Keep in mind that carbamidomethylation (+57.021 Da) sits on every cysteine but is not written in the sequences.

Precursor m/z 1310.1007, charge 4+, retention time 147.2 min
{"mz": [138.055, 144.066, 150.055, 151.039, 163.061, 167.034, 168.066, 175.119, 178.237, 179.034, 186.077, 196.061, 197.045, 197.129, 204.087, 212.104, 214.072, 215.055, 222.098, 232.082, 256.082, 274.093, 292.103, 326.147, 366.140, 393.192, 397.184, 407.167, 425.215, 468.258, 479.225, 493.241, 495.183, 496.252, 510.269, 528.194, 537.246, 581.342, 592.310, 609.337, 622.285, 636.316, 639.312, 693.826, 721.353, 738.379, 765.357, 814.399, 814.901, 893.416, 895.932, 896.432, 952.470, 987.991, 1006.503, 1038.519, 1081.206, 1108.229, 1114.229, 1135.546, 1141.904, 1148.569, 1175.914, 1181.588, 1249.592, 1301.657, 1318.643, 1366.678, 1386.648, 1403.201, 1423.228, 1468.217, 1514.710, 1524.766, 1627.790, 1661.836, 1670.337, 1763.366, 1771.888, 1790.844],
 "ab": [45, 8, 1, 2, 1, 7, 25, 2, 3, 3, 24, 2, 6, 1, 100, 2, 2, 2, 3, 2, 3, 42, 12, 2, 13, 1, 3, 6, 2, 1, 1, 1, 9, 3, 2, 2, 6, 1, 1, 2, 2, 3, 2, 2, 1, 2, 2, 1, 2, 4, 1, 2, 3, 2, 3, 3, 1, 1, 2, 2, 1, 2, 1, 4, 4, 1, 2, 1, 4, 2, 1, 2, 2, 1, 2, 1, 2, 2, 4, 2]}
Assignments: 175.119 [y1], 393.192 [y3], 537.246 [y5], 636.316 [y6], 765.357 [y7], 893.416 [y8], 1006.503 [y9], 1135.546 [y10], 1249.592 [y11], 1386.648 [y12], 693.826 [y12 2+], 1514.710 [y13], 1627.790 [y14], 814.399 [y14 2+], 1790.844 [y15], 895.932 [y15 2+], 952.470 [y16 2+], 987.991 [y17 2+], 1038.519 [y18 2+], 1301.657 [y23 2+], 197.129 [b2], 425.215 [b4], 496.252 [b5], 609.337 [b6], 738.379 [b7], 479.225 [b5-NH3], 592.310 [b6-NH3], 721.353 [b7-NH3], 468.258 [a5], 581.342 [a6], 138.055 [HexNAc fragment], 144.066 [HexNAc fragment], 168.066 [HexNAc-2H2O], 186.077 [HexNAc-H2O], 204.087 [HexNAc], 274.093 [NeuAc-H2O], 292.103 [NeuAc], 366.140 [HexHexNAc], 528.194 [Hex2HexNAc], 1181.588 [Y1 3+], 1670.337 [Y0 2+], 1771.888 [Y1 2+], 212.104 [internal-PN], 326.147 [internal-PNN], 397.184 [internal-PNNA], 510.269 [internal-PNNAL], 639.312 [internal-PNNALE], 814.901 [y14 2+ isotope], 896.432 [y15 2+ isotope]
Candidates: {"VPNNALEGLENLTALYLQHNEIQEVGSSMR with an N-glycan of about 1898 Da, composition not settled": "90%"}

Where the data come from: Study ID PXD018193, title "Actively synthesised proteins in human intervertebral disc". Sample from Homo sapiens. Conditions of this sample: material: annulus fibrosus; clinical group: adolescent idiopathic scoliosis (young, non-degenerated); treatment: ex vivo explant culture with heavy arginine and lysine in hypoxia (1% oxygen); time: 7 days; medium: arginine- and lysine-free alpha-MEM with 10% dialysed FBS, Arg6 and Lys4. Proteins were subjected to digestion with trypsin. Spectra were recorded on Orbitrap Fusion Lumos using HCD fragmentation.